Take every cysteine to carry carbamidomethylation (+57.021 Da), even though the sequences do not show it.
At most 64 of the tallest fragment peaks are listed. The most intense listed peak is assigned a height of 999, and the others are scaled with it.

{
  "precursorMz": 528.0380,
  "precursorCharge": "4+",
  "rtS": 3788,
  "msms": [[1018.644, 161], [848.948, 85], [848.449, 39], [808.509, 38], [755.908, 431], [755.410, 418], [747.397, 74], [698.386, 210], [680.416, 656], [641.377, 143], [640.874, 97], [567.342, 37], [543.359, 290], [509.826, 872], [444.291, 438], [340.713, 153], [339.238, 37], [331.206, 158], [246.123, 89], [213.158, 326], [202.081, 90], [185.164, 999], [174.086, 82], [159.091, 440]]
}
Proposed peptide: IVNSWNDFDPLKHVIVGR 99%
Calculated mass: 2108.1167 Da
Mass error: +2.9 ppm
Share of listed intensity explained: 96%
Observed mass: 2108.123 Da
Peak labels:
* 159.091 = Imm-W
* 174.086 = NS-28 internal
* 185.164 = a2
* 202.081 = NS internal
* 213.158 = b2
* 331.206 = y3
* 339.238 = PLK internal
* 340.713 = y6^2
* 444.291 = y4
* 509.826 = y9^2
* 543.359 = y5
* 567.342 = y10^2
* 640.874 = y11^2
* 641.377 = y11^2 iso1
* 680.416 = y6
* 698.386 = y12^2
* 755.410 = y13^2
* 755.908 = y13^2 iso1
* 808.509 = y7
* 848.449 = y14^2
* 1018.644 = y9

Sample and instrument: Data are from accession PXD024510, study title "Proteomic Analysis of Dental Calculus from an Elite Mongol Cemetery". Experimental condition: organism: Homo sapiens; material: dental calculus (archaeological); extract: SP3 protein extraction, trypsin digest. The proteins had been digested by trypsin. Acquired on Q Exactive.